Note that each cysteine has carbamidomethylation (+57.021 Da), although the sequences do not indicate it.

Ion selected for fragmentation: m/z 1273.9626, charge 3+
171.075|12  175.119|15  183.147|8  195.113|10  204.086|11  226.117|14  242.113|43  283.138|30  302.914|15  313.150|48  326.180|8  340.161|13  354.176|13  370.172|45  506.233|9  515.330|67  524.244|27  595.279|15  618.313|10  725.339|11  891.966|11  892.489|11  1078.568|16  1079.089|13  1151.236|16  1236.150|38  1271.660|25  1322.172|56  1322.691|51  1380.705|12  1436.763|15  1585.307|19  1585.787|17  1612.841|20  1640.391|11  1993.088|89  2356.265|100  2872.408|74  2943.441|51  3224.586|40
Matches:
* [Acetyl]-AGAAGPGAGPGAAGGDGDDSLYPIAVLIDELRNEDVQLR - strong, 90%
Theoretical neutral mass: 3818.8711 Da
Precursor mass error: -1.3 ppm
Cleavages seen: 17 of 38
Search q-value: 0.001
Measured neutral mass: 3818.866 Da
Residues the ladder does not order: A1-G2, P6-G7, G9-A12, G14-D16, G17-D18, S20-L21, P23-V26, L27-D29, E30-D35, V36-L38
What each peak is: y1 +R 175.119, y4 +VQL 515.330, y10 1271.660, y13 +LID 1612.841, y17 1993.088, y18^2 +Y 1078.568, y20 +SL 2356.265, y21^2 +D 1236.150, y23^2 +GD 1322.172, y26 +GGD 2872.408, y27 +A 2943.441, b2 +[Acetyl]-AG 171.075, b3 +A 242.113, b4 +A 313.150, b5 +G 370.172, b7 +PG 524.244, b8 +A 595.279, b7-H2O 506.233, int(AGP) 226.117, int(AGPG) 283.138, int(PGAAG) 354.176

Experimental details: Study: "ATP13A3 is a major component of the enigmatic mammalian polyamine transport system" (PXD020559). Organism of origin: Cricetulus griseus. Conditions of this sample: strain: CHO cells; material: cells; extract: membrane fraction. Digested with trypsin. The measurements were made on Q Exactive HF. The software merged each recognised isotope cluster into one peak at charge 1.